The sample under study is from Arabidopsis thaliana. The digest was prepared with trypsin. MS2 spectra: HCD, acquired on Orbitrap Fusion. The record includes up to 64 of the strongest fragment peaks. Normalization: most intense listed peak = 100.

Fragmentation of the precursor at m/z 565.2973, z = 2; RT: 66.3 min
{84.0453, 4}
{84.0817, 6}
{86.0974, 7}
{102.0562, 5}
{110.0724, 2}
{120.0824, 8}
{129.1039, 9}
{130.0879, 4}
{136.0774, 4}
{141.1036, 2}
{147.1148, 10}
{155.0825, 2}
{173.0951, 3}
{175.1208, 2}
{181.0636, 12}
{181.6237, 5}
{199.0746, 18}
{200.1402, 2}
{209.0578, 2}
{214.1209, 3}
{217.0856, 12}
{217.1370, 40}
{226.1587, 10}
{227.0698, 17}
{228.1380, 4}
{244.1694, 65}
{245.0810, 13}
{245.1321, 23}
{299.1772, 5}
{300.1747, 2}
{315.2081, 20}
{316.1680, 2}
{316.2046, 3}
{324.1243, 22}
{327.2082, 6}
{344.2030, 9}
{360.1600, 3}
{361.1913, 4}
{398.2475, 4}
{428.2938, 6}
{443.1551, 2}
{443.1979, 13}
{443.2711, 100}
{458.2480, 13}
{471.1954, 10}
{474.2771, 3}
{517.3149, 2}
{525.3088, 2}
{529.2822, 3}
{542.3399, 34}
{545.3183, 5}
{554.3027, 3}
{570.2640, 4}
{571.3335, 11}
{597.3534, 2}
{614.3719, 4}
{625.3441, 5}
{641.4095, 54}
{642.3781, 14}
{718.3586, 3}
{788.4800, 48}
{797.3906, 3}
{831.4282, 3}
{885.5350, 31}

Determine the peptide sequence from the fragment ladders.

Converting the precursor at m/z 565.2973 (2+) to neutral mass gives 1128.580 Da.

y series (read from the C-terminus; start 19.018, water plus a proton):
y1 147.1148: +128.0970 = K
y2 244.1694: +97.0546 = P
y3 315.2081: +71.0387 = A
y4 428.2938: +113.0857 = L/I
y5 542.3399: +114.0461 = N
y6 641.4095: +99.0696 = V
y7 788.4800: +147.0705 = F
y8 885.5350: +97.0550 = P
Subtract the last y ion from the whole peptide (MH+): 244.05 = a mass that would fit D + E

Reading, N- to C-terminus: [gap 244.05]PFVNLAPK (unresolved stretches are given as masses). Leu and Ile weigh the same, so both are written L.

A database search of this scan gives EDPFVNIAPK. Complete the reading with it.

ED accounts for the 244.05 gap (calc. 244.070).
Peptide mass: 1128.582 Da (calculated).

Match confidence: high
Labelled peaks:
| m/z | ion |
|---|---|
| 84.0453 | immonium E-H2O |
| 84.0817 | immonium K-NH3 |
| 86.0974 | immonium L/I |
| 102.0562 | a1 |
| 120.0824 | immonium F |
| 129.1039 | y1-H2O |
| 130.0879 | y1-NH3 |
| 147.1148 | y1 |
| 214.1209 | int. VN |
| 217.0856 | a2 |
| 217.1370 | int. PF-CO |
| 226.1587 | y2-H2O |
| 227.0698 | b2-H2O |
| 228.1380 | int. NI |
| 244.1694 | y2 |
| 245.0810 | b2 |
| 245.1321 | int. PF |
| 299.1772 | int. NIA |
| 315.2081 | y3 |
| 324.1243 | b3-H2O |
| 327.2082 | int. VNI |
| 344.2030 | int. PFV |
| 360.1600 | int. DPF |
| 361.1913 | int. FVN |
| 398.2475 | int. VNIA |
| 428.2938 | y4 |
| 443.2711 | y8++ |
| 458.2480 | int. PFVN |
| 471.1954 | b4-H2O |
| 474.2771 | int. FVNI |
| 525.3088 | y5-NH3 |
| 542.3399 | y5 |
| 570.2640 | b5-H2O |
| 571.3335 | int. PFVNI |
| 641.4095 | y6 |
| 788.4800 | y7 |
| 797.3906 | b7-H2O |
| 885.5350 | y8 |